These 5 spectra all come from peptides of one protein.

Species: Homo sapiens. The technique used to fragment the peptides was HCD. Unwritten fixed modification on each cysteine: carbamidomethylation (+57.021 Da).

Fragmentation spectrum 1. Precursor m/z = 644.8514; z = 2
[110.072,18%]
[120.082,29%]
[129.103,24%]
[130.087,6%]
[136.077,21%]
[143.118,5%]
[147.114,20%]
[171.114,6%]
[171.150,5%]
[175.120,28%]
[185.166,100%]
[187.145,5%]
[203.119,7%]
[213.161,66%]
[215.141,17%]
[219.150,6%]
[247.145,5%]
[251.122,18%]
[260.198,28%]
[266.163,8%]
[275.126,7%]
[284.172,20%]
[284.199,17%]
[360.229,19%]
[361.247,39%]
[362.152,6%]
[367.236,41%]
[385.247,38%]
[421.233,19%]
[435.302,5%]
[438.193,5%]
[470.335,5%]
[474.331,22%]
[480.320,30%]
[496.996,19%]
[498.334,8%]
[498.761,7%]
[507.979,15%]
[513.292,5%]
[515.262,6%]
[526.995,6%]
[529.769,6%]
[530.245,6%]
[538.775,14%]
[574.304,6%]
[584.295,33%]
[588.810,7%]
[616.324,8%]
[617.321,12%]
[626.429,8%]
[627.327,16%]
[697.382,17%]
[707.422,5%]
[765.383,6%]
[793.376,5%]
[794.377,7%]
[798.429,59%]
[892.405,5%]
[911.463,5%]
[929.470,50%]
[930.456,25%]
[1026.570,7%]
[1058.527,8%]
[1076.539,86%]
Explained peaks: {"147.11": "y1 +K", "284.17": "y2 +H", "421.23": "y3 +H", "584.30": "y4 +Y", "697.38": "y5 +I", "798.43": "y6 +T", "929.47": "y7 +M", "1076.54": "y8 +F", "538.78": "y8²⁺", "213.16": "b2 +IV", "360.23": "b3 +F", "129.10": "y1-H2O", "130.09": "y1-NH3", "266.16": "y2-H2O", "911.46": "y7-H2O", "1058.53": "y8-H2O", "529.77": "y8-H2O²⁺", "574.30": "b5-H2O", "185.17": "a2", "187.15": "int. TI-CO", "215.14": "int. TI", "219.15": "int. VF-CO", "247.15": "int. VF", "275.13": "int. HH", "438.19": "int. YHH", "515.26": "int. TIYH", "110.07": "immonium H", "120.08": "immonium F", "136.08": "immonium Y"}
Likeliest peptide: IVFMTIYHHK
How sure: 0.99

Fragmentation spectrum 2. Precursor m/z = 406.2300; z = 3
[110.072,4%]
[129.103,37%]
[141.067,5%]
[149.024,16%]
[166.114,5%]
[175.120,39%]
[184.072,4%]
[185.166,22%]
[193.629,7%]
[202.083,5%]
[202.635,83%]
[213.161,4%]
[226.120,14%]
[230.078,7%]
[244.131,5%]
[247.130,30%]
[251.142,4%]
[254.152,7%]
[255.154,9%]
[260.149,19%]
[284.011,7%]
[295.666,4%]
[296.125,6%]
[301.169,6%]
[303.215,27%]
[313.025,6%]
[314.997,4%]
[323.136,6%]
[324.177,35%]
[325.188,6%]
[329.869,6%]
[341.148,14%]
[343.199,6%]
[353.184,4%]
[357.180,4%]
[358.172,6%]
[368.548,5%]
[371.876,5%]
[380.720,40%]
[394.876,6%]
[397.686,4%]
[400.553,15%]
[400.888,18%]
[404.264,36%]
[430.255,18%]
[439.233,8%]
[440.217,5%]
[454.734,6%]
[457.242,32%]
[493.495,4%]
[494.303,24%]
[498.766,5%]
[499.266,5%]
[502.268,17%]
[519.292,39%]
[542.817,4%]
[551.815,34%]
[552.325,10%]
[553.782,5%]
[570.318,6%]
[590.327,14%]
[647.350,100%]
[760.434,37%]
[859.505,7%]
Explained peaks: {"175.12": "y1 +R", "303.22": "y2 +K", "404.26": "y3 +T", "202.64": "y3²⁺", "519.29": "y4 +D", "260.15": "y4²⁺", "590.33": "y5 +A", "295.67": "y5²⁺", "647.35": "y6 +G", "324.18": "y6²⁺", "760.43": "y7 +I", "380.72": "y7²⁺", "859.51": "y8 +V", "430.26": "y8²⁺", "494.30": "y9²⁺ +K", "329.87": "y9³⁺", "551.82": "y10²⁺ +D", "230.08": "b2 +ND", "358.17": "b3 +K", "457.24": "b4 +V", "193.63": "y3-H2O²⁺", "502.27": "y4-NH3", "251.14": "y4-H2O²⁺", "341.15": "b3-NH3", "439.23": "b4-H2O", "440.22": "b4-NH3", "202.08": "a2", "400.55": "parent-NH3³⁺", "185.17": "int. VI-CO", "213.16": "int. VI", "244.13": "int. DK", "343.20": "int. DKV", "357.18": "int. IGAD", "400.89": "parent-NH3³⁺ 13C"}
Likeliest peptide: NDKVIGADTKR
How sure: 0.99

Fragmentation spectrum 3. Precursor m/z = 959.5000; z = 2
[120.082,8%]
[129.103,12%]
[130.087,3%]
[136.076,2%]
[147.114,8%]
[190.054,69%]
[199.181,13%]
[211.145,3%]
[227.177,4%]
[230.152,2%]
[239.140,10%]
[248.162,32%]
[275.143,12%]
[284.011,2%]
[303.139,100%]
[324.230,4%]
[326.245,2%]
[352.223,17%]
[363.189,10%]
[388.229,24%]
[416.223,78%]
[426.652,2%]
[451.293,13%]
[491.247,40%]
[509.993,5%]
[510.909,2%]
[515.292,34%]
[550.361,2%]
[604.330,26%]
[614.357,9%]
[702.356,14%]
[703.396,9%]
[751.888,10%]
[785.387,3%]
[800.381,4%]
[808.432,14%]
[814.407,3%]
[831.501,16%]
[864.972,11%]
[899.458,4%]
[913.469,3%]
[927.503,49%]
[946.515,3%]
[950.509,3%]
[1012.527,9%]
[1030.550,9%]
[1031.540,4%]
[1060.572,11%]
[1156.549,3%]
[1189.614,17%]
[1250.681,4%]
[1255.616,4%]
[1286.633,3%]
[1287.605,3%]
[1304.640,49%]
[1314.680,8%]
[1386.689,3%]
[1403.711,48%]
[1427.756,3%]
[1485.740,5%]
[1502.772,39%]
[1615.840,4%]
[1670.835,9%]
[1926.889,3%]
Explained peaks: {"147.11": "y1 +K", "248.16": "y2 +T", "363.19": "y3 +D", "491.25": "y5 +GA", "604.33": "y6 +I", "703.40": "y7 +V", "831.50": "y8 +K", "946.52": "y9 +D", "1060.57": "y10 +N", "1189.61": "y11 +E", "1304.64": "y12 +D", "1403.71": "y13 +V", "702.36": "y13²⁺", "1502.77": "y14 +V", "751.89": "y14²⁺", "1615.84": "y15 +I", "808.43": "y15²⁺", "864.97": "y16²⁺ +L", "190.05": "b1 +(+42.01)-M(+15.99)", "303.14": "b2 +L", "416.22": "b3 +I", "515.29": "b4 +V", "614.36": "b5 +V", "1314.68": "b11", "1427.76": "b12 +I", "1670.84": "b15 +GAD", "129.10": "y1-H2O", "130.09": "y1-NH3", "230.15": "y2-H2O", "1286.63": "y12-H2O", "1287.61": "y12-NH3", "1386.69": "y13-NH3", "1485.74": "y14-NH3", "239.14": "b2-CH4SO", "352.22": "b3-CH4SO", "451.29": "b4-CH4SO", "550.36": "b5-CH4SO", "275.14": "a2", "388.23": "a3", "927.50": "parent-CH4SO²⁺", "950.51": "parent-H2O²⁺", "199.18": "int. LI-CO", "227.18": "int. LI", "326.25": "int. LIV"}
Likeliest peptide: (+42.01)-M(+15.99)LIVVDENDKVIGADTK
How sure: 0.99

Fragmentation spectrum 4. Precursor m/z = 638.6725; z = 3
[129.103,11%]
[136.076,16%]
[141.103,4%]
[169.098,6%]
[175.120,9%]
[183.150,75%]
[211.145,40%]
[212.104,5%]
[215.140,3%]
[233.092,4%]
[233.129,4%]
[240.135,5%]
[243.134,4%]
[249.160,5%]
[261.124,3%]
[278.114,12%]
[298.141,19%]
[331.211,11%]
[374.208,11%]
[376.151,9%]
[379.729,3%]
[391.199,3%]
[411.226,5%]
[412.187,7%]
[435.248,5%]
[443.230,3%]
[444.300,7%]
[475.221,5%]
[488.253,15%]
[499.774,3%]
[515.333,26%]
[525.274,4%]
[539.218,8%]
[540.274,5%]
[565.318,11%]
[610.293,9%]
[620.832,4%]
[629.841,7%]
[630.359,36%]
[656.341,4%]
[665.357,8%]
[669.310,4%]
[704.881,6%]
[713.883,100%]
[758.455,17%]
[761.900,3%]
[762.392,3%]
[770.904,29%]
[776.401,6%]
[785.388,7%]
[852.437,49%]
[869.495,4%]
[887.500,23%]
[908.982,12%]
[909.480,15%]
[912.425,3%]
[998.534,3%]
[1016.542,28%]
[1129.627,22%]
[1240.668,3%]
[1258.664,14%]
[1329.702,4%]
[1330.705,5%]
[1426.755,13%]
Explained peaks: {"175.12": "y1 +R", "331.21": "y3 +GV", "444.30": "y4 +I", "515.33": "y5 +A", "630.36": "y6 +D", "758.46": "y7 +K", "379.73": "y7²⁺", "887.50": "y8 +E", "1016.54": "y9 +E", "1129.63": "y10 +L", "565.32": "y10²⁺", "1258.66": "y11 +E", "629.84": "y11²⁺", "1329.70": "y12 +A", "665.36": "y12²⁺", "1426.76": "y13 +P", "713.88": "y13²⁺", "770.90": "y14²⁺ +N", "852.44": "y15²⁺ +Y", "908.98": "y16²⁺ +L", "211.15": "b2 +PL", "374.21": "b3 +Y", "488.25": "b4 +N", "656.34": "b6 +PA", "785.39": "b7 +E", "869.50": "y8-H2O", "435.25": "y8-H2O²⁺", "998.53": "y9-H2O", "499.77": "y9-H2O²⁺", "1240.67": "y11-H2O", "620.83": "y11-H2O²⁺", "704.88": "y13-H2O²⁺", "761.90": "y14-H2O²⁺", "762.39": "y14-NH3²⁺", "183.15": "a2", "141.10": "int. PA-CO", "169.10": "int. PA", "212.10": "int. NP", "215.14": "int. EL-CO", "243.13": "int. EL", "278.11": "int. YN", "298.14": "int. PAE", "391.20": "int. LYN", "411.23": "int. PAEL", "412.19": "int. NPAE", "669.31": "int. PAELEE", "136.08": "immonium Y", "909.48": "y16²⁺ 13C", "1330.71": "y12 13C"}
Likeliest peptide: PLYNPAELEEKDAIGVR
How sure: 0.99

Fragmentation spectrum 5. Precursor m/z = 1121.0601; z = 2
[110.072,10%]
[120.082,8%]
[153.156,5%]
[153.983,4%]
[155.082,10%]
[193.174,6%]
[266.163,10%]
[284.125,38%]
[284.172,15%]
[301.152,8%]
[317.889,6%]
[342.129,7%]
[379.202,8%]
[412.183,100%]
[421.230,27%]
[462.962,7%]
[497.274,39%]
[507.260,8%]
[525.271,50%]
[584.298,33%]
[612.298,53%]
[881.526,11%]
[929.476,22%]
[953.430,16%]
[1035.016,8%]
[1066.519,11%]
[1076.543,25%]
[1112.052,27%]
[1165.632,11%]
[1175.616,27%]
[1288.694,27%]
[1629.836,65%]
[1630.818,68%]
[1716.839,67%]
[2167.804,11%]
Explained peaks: {"284.17": "y2 +HK", "421.23": "y3 +H", "584.30": "y4 +Y", "929.48": "y7 +MTI", "1076.54": "y8 +F", "1175.62": "y9 +V", "1288.69": "y10 +I", "1629.84": "y13 +PED", "1716.84": "y14 +S", "155.08": "b2 +PG", "284.13": "b3 +E", "412.18": "b4 +Q", "525.27": "b5 +I", "612.30": "b6 +S", "953.43": "b9 +PED", "1066.52": "b10 +I", "266.16": "y2-H2O", "1035.02": "y17-H2O²⁺", "507.26": "b5-H2O", "497.27": "a5", "1112.05": "parent-H2O²⁺", "110.07": "immonium H", "120.08": "immonium F"}
Likeliest peptide: PGEQISPEDIVFMTIYHHK
How sure: 0.99

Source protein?
Isopentenyl-diphosphate delta-isomerase 2 (IDI2, Q9BXS1).

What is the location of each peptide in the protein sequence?
MLIVVDENDKVIGADTK (20-36), NDKVIGADTKR (27-37), PLYNPAELEEKDAIGVR (89-105), PGEQISPEDIVFMTIYHHK (119-137), IVFMTIYHHK (128-137).

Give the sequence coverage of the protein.
24% coverage, from 54 of 227 residues.